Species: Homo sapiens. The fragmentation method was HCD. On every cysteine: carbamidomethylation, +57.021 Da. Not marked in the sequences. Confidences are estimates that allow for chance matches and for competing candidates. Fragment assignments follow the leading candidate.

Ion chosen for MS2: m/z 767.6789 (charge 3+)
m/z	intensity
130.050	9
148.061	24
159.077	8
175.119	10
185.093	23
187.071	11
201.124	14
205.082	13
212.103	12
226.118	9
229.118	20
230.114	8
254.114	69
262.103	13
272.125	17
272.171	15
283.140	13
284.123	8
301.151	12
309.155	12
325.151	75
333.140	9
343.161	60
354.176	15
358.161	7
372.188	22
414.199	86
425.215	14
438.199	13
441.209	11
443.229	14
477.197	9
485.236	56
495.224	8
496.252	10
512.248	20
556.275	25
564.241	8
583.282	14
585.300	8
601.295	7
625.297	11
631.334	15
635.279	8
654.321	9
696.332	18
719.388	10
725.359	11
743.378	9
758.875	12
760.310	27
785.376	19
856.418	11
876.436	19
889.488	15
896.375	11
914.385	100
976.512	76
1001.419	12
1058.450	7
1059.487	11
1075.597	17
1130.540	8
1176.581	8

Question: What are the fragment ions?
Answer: 148.06 (y(1) +E) | 205.08 (y(2) +G) | 262.10 (y(3) +G) | 333.14 (y(4) +A) | 477.20 (y(6) +GS) | 760.31 (y(9) +PGE) | 914.39 (y(11) +PG) | 1001.42 (y(12) +S) | 1058.45 (y(13) +G) | 185.09 (b(2) +[+42.0106]-AA) | 272.13 (b(3) +S) | 343.16 (b(4) +A) | 414.20 (b(5) +A) | 485.24 (b(6) +A) | 556.28 (b(7) +A) | 785.38 (b(10) +SAA) | 856.42 (b(11) +A) | 130.05 (y(1)-H2O) | 187.07 (y(2)-H2O) | 896.38 (y(11)-H2O) | 254.11 (b(3)-H2O) | 325.15 (b(4)-H2O) | 625.30 (b(8)-H2O) | 696.33 (b(9)-H2O) | 159.08 (internal-AS) | 212.10 (internal-GPG) | 230.11 (internal-ASA) | 284.12 (internal-PGE) | 301.15 (internal-ASAA) | 309.16 (internal-PGPG) | 438.20 (internal-PGPGE) | 495.22 (internal-PGPGEG)

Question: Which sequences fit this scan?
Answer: [+42.0106]-AASAAAASAAAASAASGSPGPGEGSAGGE
Assignment confidence: confident